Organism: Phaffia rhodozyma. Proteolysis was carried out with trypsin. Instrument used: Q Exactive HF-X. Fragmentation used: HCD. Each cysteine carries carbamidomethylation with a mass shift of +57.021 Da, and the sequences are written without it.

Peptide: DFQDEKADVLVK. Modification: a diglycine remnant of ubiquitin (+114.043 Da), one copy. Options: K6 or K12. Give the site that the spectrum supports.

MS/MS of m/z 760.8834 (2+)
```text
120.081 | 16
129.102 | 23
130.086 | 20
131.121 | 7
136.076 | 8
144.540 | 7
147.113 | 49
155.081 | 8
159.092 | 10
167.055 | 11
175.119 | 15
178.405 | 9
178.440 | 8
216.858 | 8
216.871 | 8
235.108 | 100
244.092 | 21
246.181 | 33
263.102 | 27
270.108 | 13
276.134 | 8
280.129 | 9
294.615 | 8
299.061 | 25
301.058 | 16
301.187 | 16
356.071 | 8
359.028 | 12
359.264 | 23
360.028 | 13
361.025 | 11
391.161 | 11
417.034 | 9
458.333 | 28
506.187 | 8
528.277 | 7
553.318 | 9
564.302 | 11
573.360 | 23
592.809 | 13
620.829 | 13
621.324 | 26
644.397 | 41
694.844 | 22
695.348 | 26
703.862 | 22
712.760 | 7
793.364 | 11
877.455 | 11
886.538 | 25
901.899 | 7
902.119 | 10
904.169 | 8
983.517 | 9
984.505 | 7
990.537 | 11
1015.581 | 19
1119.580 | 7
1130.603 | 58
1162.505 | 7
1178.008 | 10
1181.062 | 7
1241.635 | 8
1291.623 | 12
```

It sits on K6: DFQDEK[GG]ADVLVK. The fragment evidence, y1 at 147.113, y2 at 246.181 and y6 at 644.397, agrees with K6 but not with K12.

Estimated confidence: 99%
Peak assignments: 120.081 [F immonium]; 129.102 [y1-H2O]; 130.086 [y1-NH3]; 147.113 [y1]; 235.108 [a2]; 244.092 [int. QD]; 246.181 [y2]; 263.102 [b2]; 276.134 [int. FQ]; 359.264 [y3]; 391.161 [b3]; 458.333 [y4]; 506.187 [b4]; 528.277 [int. K[GG]ADV]; 573.360 [y5]; 620.829 [y10-H2O^2+]; 621.324 [y10-NH3^2+]; 644.397 [y6]; 886.538 [y7]; 1015.581 [y8]; 1130.603 [y9]; 1162.505 [b9]; 1241.635 [y10-NH3]